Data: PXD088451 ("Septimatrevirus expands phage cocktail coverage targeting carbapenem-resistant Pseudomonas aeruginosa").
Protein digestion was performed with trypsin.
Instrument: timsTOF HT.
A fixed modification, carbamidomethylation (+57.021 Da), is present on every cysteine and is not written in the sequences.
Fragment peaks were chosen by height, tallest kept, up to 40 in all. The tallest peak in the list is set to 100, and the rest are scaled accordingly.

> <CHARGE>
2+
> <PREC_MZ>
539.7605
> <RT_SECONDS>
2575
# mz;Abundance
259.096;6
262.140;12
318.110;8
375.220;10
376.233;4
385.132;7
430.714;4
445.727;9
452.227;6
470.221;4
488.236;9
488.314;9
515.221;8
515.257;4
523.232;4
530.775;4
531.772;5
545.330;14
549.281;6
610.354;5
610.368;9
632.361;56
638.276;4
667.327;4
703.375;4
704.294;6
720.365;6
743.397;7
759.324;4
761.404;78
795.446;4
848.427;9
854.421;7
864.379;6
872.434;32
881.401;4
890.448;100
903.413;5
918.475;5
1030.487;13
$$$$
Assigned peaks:
262.140,y2
375.220,y3
545.330,y5
632.361,y6
761.404,y7
890.448,y8
445.727,y8^2+
318.110,b3
704.294,b7
743.397,y7-H2O
872.434,y8-H2O
Leading candidate: GMEESGLIDK [0.99]
Modifications: none; Matched intensity: 66%; From protein: Internal (Core) protein (A0A6M4B765); Position in protein: 339-348